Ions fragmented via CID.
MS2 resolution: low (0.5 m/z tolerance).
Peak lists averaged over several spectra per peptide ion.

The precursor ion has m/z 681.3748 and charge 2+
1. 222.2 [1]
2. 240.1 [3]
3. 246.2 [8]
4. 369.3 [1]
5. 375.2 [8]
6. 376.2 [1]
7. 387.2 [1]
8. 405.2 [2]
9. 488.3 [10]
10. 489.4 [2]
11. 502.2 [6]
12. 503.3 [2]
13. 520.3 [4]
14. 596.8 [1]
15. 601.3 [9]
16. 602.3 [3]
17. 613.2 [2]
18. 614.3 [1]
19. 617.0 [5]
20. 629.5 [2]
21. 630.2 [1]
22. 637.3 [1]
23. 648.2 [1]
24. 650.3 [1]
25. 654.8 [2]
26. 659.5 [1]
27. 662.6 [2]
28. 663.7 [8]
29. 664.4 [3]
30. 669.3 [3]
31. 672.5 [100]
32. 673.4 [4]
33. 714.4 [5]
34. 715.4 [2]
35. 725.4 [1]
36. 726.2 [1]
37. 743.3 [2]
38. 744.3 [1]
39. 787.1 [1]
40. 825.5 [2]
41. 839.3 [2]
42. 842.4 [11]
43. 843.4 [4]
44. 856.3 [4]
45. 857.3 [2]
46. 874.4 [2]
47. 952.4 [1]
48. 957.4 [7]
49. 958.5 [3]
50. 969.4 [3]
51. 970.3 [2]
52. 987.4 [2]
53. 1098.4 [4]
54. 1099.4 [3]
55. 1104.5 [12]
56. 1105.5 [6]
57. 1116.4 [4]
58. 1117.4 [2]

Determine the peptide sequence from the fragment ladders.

The precursor's neutral mass is 1360.735 Da, given m/z 681.3748 and charge 2+.

y ladder (C-terminus first), start = water + proton (19.018):
y2 246.2: +227.2 = a gap consistent with A + R, or K/Q + V, or L/I + N
y3 375.2: +129.0 = E
y4 488.3: +113.1 = L/I
y5 601.3: +113.0 = L/I
y6 714.4: +113.1 = L/I
y7 842.4: +128.0 = K/Q
y8 957.4: +115.0 = D
y9 1104.5: +147.1 = F
The last y ion falls 257.2 short of MH+, which corresponds to a gap consistent with A + W, or E + K/Q, or R + T

Beginning at a proton (1.007), read the b ions from the N-terminus:
b ion 405.2: +404.2 = an unread stretch
b ion 520.3: +115.1 = D
b ion 1116.4: +596.1 = an unread stretch
Delta mass, final b ion to full peptide (MH+ minus water): 227.3 = a gap consistent with A + R, or K/Q + V, or L/I + N

What the steps support is (257.2 Da)FD(K/Q)LLLE(227.2 Da); they leave the rest open. Read L as L or I.

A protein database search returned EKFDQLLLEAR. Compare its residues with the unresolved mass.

Gap 257.2 -> EK (257.138)
Gap 227.2 -> AR (227.138)
The whole peptide comes to 1360.735 Da, against 1360.735 measured.

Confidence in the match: 99%
Fragment ions:
240.1 b2-H2O+
246.2 y2+
375.2 y3+
376.2 y3+ M+1
405.2 b3+
488.3 y4+
489.4 y4+ M+1
502.2 b4-H2O+
520.3 b4+
601.3 y5+
602.3 y5+ M+1
617.0 y10++
672.5 p-H2O++
714.4 y6+
715.4 y6+ M+1
743.3 b6-H2O+
825.5 y7-NH3+
842.4 y7+
843.4 y7+ M+1
856.3 b7-H2O+
957.4 y8+
958.5 y8+ M+1
969.4 b8-H2O+
970.3 b8-H2O+ M+1
1098.4 b9-H2O+
1104.5 y9+
1105.5 y9+ M+1
1116.4 b9+
1117.4 b9+ M+1